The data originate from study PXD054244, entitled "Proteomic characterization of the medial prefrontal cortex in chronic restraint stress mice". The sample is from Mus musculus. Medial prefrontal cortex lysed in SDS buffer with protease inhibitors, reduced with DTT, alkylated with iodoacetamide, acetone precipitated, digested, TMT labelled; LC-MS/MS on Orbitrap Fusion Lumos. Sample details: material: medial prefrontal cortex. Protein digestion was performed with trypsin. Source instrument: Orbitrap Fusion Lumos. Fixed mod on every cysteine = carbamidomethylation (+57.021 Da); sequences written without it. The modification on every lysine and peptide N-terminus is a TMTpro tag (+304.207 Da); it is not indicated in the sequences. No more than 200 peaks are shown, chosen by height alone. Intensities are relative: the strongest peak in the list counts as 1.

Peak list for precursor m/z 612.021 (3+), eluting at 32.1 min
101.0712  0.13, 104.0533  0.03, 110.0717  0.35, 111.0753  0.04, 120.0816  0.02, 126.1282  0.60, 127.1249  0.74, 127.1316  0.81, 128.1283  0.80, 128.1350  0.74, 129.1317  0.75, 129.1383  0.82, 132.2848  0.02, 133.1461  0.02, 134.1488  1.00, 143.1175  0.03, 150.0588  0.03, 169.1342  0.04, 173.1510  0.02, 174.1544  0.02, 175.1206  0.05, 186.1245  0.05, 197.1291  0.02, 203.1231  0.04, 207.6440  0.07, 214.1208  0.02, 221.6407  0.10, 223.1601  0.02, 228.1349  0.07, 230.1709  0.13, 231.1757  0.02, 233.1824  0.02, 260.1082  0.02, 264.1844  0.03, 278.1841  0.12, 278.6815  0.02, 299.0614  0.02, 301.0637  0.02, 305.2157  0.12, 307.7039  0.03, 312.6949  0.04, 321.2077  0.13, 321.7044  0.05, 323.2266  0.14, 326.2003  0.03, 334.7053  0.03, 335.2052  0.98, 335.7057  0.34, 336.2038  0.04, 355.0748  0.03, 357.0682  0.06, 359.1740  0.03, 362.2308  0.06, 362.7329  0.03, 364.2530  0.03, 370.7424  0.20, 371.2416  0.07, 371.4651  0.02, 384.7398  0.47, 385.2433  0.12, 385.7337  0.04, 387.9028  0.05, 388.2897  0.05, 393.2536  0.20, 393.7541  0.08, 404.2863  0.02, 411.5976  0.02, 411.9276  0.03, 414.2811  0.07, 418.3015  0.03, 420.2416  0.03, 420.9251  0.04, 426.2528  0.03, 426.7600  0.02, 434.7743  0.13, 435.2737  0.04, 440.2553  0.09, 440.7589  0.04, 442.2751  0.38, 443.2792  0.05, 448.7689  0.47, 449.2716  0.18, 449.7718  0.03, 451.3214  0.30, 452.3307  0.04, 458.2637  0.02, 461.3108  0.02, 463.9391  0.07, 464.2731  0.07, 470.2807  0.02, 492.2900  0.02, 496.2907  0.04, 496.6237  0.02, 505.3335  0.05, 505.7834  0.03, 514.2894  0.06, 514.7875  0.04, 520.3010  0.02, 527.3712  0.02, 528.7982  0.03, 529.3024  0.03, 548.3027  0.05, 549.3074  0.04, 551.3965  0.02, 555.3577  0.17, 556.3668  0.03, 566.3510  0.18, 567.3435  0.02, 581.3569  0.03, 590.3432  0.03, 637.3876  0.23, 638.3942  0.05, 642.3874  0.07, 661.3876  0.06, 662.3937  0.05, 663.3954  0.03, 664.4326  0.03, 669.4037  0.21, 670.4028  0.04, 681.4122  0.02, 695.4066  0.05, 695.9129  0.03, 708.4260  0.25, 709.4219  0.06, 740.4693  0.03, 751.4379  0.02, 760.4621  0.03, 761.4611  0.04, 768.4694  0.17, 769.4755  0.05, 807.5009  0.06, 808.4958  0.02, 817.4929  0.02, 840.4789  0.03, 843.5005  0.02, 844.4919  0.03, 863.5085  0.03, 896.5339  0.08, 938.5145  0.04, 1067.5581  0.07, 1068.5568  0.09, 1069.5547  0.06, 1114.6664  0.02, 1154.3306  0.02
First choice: HLNVQMVAADK - 90%
Formula: C68[13C]14H138N18[15N]4O22S
Cleavages seen: 10 of 10
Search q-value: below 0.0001
Fragment annotation: 101.0712: imm. Q | 104.0533: imm. M | 110.0717: imm. H | 111.0753: imm. H 13C | 126.1282: tag reporter | 127.1249: tag reporter | 127.1316: tag reporter | 128.1283: tag reporter | 128.1350: tag reporter | 129.1317: tag reporter | 129.1383: tag reporter | 133.1461: tag reporter | 134.1488: tag reporter | 186.1245: internal NV-CO | 214.1208: internal NV | 221.6407: b1++ | 228.1349: internal LN | 260.1082: internal QM | 278.1841: b2++ | 305.2157: cleaved tag | 326.2003: b3-H2O++ | 335.2052: b3++ | 335.7057: b3++ 13C | 336.2038: b3++ 13C2 | 359.1740: internal VQM | 384.7398: b4++ | 385.2433: b4++ 13C | 414.2811: a1+ | 440.2553: b5-NH3++ | 440.7589: b5-NH3++ 13C | 442.2751: b1+ | 443.2792: b1+ 13C | 448.7689: b5++ | 449.2716: b5++ 13C | 449.7718: b5++ 13C2 | 451.3214: y1+ | 505.7834: b6-NH3++ | 514.2894: b6++ | 514.7875: b6++ 13C | 527.3712: a2+ | 555.3577: b2+ | 566.3510: y2+ | 590.3432: b8-H2O++ | 637.3876: y3+ | 638.3942: y3+ 13C | 669.4037: b3+ | 670.4028: b3+ 13C | 708.4260: y4+ | 751.4379: b4-NH3+ | 768.4694: b4+ | 769.4755: b4+ 13C | 807.5009: y5+ | 896.5339: b5+